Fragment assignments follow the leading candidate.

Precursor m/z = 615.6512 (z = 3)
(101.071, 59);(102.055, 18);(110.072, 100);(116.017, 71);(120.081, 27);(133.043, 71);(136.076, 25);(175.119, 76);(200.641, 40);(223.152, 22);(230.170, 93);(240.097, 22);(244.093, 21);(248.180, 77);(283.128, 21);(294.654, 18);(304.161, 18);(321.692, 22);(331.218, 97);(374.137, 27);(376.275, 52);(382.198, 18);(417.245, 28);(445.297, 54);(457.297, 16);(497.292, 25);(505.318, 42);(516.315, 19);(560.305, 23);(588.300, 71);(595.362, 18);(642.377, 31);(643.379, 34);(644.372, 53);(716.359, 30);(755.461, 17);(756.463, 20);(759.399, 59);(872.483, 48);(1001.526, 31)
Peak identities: 175.119 -> y1 | 304.161 -> y2 | 417.245 -> y3 | 516.315 -> y4 | 644.372 -> y5 | 759.399 -> y6 | 872.483 -> y7 | 1001.526 -> y8 | 331.218 -> b1 | 588.300 -> b3 | 716.359 -> b4 | 560.305 -> a3 | 101.071 -> Imm-Q | 102.055 -> Imm-E | 133.043 -> Imm-C(cam) | 230.170 -> whole tag
Peptide call: (+229.16)-TPC(+57.02)QQELDQVLER
Confidence in the match: secure
Calculated mass: 1843.9301 Da; Precursor error: +0.9 ppm; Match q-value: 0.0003; Measured neutral mass: 1843.932 Da

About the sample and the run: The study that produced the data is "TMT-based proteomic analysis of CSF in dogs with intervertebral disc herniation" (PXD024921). organism=Canis lupus familiaris. Conditions of this sample: material: cerebrospinal fluid; multiplexed groups: intervertebral disc herniation and healthy control, with pooled internal standard. The enzyme used for digestion was trypsin. MS instrument: Q Exactive Plus.